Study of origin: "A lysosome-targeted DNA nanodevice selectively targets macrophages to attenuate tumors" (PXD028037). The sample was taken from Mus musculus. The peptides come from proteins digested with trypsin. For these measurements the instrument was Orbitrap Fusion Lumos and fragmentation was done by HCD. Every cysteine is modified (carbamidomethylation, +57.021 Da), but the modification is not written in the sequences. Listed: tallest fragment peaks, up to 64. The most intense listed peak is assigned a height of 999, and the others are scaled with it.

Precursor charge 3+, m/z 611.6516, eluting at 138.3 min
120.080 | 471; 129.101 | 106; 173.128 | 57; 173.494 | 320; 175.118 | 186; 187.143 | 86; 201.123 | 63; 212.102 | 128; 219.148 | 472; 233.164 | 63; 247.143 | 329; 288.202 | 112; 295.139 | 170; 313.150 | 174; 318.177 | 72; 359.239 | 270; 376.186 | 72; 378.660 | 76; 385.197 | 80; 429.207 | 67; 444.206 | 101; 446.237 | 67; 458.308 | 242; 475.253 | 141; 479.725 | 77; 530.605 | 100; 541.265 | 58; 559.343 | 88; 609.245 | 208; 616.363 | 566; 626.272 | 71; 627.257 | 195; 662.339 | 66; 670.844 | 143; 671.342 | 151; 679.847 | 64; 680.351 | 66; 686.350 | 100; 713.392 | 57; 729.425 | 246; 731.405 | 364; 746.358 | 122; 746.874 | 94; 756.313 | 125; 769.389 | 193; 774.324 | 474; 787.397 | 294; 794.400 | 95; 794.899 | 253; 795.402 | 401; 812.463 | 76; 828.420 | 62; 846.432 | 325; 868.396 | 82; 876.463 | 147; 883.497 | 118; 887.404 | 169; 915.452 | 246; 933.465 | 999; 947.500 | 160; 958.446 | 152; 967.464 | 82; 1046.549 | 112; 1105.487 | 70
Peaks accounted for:
y1	175.118
y2	288.202
y3	359.239
y4	458.308
y7	731.405
y8	846.432
y9	933.465
y10	1046.549
y13 2+	679.847
b2	247.143
b4	475.253
b6	686.350
b7	787.397
y7-H2O	713.392
y8-H2O	828.420
y9-H2O	915.452
y13-H2O 2+	670.844
y13-NH3 2+	671.342
b7-H2O	769.389
a2	219.148
int LS-CO	173.128
int LS	201.123
int PN	212.102
int PNT-H2O	295.139
int PNT	313.150
int FLD	376.186
F immonium	120.080
y13 2+ M+1	680.351
Suggested sequence: VFLDPNTLSDDGTVALR
Assignment confidence: 0.99
PTMs: none | Molecular formula: C80H129N21O28 | Theoretical neutral mass: 1831.9316 Da | Mass error: +0.8 ppm | Share of listed intensity explained: 53% | Backbone bonds with an ion: 11 of 16 | Source protein: Prolyl endopeptidase (Prep, Q9QUR6) | Position in protein: 112-128 | Organism: Mus musculus | Measured neutral mass: 1831.933 Da
Likely co-fragmented peptide: HGMEATFLAM(+15.99)LGLQGNK [z=3] - y3 318.177, y4 446.237, b6 627.257, y7 729.425, b7 774.324, y8 876.463, b8 887.404, y9 947.500, b9 958.446